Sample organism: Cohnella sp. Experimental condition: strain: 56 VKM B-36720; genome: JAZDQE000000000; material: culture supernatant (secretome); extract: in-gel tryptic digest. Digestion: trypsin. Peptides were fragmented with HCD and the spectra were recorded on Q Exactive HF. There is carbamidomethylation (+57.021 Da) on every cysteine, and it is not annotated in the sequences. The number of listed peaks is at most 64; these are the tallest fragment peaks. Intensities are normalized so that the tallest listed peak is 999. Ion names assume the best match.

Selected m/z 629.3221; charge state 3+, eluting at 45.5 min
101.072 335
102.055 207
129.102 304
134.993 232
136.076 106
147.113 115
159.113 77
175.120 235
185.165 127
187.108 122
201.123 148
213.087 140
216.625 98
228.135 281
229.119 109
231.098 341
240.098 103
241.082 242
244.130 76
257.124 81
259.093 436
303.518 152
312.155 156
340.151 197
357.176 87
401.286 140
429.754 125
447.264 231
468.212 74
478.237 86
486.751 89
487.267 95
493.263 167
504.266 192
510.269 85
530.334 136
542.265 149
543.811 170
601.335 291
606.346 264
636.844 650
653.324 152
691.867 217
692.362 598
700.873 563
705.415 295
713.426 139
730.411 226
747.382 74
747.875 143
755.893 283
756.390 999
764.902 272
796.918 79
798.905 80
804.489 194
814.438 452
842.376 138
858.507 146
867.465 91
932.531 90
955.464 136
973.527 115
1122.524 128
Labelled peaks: 175.120 = y1; 401.286 = y3; 530.334 = y4; 730.411 = y6; 858.507 = y7; 429.754 = y7++; 973.527 = y8; 487.267 = y8++; 543.811 = y9++; 636.844 = y11++; 700.873 = y12++; 764.902 = y13++; 510.269 = y13+++; 814.438 = y14++; 259.093 = b2; 691.867 = y12-H2O++; 692.362 = y12-NH3++; 755.893 = y13-H2O++; 756.390 = y13-NH3++; 241.082 = b2-H2O; 340.151 = b3-H2O; 468.212 = b4-H2O; 102.055 = a1; 231.098 = a2; 201.123 = internal EV-CO; 228.135 = internal VQ; 229.119 = internal EV; 244.130 = internal DK; 257.124 = internal QQ; 357.176 = internal EVQ; 101.072 = imm. Q
Suggested sequence: EEVQQADLDKEAEILR
Estimated confidence: 99%
Calculated mass: 1884.9429 Da | Mass error: +0.8 ppm | Explained intensity: 62% | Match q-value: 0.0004 | From protein: Elongation factor Ts (tsf, A0ABT6TH80) | Position in protein: 112-127 | Neutral mass: 1884.944 Da | Residues whose order the peaks leave open: A6-D7, E11-A12